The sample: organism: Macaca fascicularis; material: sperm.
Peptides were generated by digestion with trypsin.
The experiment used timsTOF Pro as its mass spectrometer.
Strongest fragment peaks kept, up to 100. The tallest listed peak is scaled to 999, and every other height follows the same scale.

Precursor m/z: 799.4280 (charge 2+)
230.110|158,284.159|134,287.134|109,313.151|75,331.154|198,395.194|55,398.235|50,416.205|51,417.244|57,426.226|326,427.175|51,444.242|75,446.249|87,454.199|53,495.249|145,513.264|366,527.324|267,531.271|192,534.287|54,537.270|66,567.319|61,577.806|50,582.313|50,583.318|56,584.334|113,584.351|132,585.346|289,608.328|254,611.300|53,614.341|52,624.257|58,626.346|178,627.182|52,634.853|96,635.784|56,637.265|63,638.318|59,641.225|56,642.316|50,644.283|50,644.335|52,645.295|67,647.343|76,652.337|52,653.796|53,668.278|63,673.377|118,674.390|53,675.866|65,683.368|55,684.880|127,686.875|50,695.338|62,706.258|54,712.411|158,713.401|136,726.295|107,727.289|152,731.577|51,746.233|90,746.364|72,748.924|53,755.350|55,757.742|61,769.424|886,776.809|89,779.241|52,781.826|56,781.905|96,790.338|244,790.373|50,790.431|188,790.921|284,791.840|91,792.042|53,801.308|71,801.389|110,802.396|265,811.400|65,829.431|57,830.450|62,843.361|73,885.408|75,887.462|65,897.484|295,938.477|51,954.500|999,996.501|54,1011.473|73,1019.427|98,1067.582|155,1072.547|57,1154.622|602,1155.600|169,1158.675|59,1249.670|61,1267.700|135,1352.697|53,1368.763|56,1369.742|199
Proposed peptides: {"TQTISLGQGQGPIAAR": 0.99}
Molecular formula: C67H116N22O23
Bond coverage: 12 of 15
Measured neutral mass: 1596.841 Da
Assignments: y10 at 954.500, y8 at 769.424, y12 at 1154.622, b5-H2O at 513.264, b4-H2O at 426.226, y9 at 897.484, prec-NH3 2+ at 790.921, y5 at 527.324, b3 at 331.154, b5 at 531.271, prec-H2O 2+ at 790.431, b6-H2O at 626.346, b2 at 230.110, y7 at 712.411, y11 at 1067.582, y13 at 1267.700, y6 at 584.351, y14 2+ at 684.880, b3-H2O at 313.151, b4 at 444.242, y14-H2O 2+ at 675.866, y6-NH3 at 567.319, y13-H2O at 1249.670, b8 at 829.431, y14 at 1368.763, b7-H2O at 683.368, y11 2+ at 534.287, b10-H2O at 996.501, b14 at 1352.697, y15 2+ at 748.924, y12 2+ at 577.806